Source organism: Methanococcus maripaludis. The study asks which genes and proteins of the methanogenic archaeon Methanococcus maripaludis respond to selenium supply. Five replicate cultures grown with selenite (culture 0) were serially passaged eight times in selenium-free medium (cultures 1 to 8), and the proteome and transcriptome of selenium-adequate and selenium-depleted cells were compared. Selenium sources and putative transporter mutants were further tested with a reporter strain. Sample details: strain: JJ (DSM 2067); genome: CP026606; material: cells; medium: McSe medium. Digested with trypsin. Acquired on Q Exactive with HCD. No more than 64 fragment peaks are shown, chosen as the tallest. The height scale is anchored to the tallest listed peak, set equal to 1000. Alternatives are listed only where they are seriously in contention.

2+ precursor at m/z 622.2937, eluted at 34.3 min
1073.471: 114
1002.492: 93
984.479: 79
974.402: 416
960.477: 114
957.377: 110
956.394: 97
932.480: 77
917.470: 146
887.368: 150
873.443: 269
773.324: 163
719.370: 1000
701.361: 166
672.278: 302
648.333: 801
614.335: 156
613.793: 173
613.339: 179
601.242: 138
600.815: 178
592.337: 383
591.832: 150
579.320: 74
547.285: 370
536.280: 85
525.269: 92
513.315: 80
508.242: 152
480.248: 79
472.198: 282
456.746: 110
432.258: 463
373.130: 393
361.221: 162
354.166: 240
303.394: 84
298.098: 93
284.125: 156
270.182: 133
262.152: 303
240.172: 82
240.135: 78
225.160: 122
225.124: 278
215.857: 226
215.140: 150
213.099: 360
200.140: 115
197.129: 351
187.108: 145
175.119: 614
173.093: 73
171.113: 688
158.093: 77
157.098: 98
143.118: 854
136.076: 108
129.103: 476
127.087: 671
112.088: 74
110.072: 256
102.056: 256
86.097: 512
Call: GIVSNTAEVC(+57.02)HG
ID confidence: secure, 99%
Formula: C50H82N16O19S
Monoisotopic mass: 1242.5663 Da
Precursor error: +5.3 ppm
Bonds covered: 9 of 11
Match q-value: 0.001
Observed mass: 1242.573 Da
Fragment matches:
86.097  immonium L/I
102.056  immonium E
110.072  immonium H
143.118  a2
171.113  b2
213.099  y2
270.182  b3
373.130  y3
472.198  y4
601.242  y5
672.278  y6
773.324  y7
887.368  y8
956.394  y9-H2O
957.377  y9-NH3
974.402  y9
1073.471  y10